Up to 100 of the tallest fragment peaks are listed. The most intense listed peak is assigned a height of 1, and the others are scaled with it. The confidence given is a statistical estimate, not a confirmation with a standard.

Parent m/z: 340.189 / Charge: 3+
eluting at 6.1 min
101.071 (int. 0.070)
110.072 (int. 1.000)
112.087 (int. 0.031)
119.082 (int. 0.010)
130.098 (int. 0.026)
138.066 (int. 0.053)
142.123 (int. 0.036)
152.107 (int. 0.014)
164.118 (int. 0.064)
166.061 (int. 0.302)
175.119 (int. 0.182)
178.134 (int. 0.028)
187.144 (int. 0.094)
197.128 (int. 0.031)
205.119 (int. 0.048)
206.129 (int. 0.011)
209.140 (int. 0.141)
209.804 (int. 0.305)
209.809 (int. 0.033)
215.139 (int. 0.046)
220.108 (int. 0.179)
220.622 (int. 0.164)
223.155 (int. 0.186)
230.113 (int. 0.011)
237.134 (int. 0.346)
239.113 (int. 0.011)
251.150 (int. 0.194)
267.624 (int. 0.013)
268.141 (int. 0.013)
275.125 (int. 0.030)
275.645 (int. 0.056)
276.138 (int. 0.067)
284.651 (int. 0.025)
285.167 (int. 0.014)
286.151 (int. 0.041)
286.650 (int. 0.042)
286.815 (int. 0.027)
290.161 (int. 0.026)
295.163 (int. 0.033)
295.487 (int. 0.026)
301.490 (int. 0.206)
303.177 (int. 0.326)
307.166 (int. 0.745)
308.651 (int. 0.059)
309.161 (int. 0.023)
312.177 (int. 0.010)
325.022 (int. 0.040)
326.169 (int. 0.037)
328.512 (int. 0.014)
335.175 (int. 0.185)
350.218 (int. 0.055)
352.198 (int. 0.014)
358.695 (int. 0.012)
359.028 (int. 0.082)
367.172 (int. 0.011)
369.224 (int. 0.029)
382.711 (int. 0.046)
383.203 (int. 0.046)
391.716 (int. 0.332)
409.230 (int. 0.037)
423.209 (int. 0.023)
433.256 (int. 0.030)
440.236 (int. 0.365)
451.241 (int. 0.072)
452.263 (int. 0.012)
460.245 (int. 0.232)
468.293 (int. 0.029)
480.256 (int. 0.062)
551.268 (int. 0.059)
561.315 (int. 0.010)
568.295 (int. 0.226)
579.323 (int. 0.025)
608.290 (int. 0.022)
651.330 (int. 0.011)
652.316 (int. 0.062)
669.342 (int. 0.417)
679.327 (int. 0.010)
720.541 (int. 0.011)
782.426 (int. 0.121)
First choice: VHLTQHQR
Assignment confidence: firm, 99%
Not ruled out: nothing close
Bond coverage: 7 of 7
Assignments: imm(H) (110.07), y(7)+++ (307.17), y(5)+ (669.34), y(3)+ (440.24), b(2)+ (237.13), y(6)++ (391.72), y(2)+ (303.18), y(7)++ (460.25), y(4)+ (568.30), internal HL (251.15), internal HL-CO (223.16), y(5)++ (335.18), y(1)+ (175.12), y(3)++ (220.62), a(2)+ (209.14), y(6)+ (782.43), internal LT-CO (187.14), y(7)-H2O++ (451.24), imm(Q) (101.07), y(4)-NH3++ (276.14), y(5)-NH3+ (652.32), internal HLTQ (480.26), y(4)-NH3+ (551.27), b(3)+ (350.22), internal LT (215.14), y(6)-NH3++ (383.20), y(6)-H2O++ (382.71), y(2)-NH3+ (286.15), y(5)-H2O++ (326.17), imm(R-NH3) (112.09), internal LT-H2O (197.13), b(4)-H2O+ (433.26), b(5)+ (579.32), y(4)++ (284.65), y(3)-NH3+ (423.21), y(2)-H2O+ (285.17), internal HLT (352.20), b(6)++ (358.70), y(5)-H2O+ (651.33), internal TQ (230.11), internal TQH (367.17), b(5)-H2O+ (561.32)

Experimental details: In terms of species, the sample is from Homo sapiens. Sample conditions: strain: U2OS; material: cells; extract: SUMO-modified peptides enriched; method: Q Exactive HF, fractionated; fraction: fraction 4. Fragmentation used: HCD.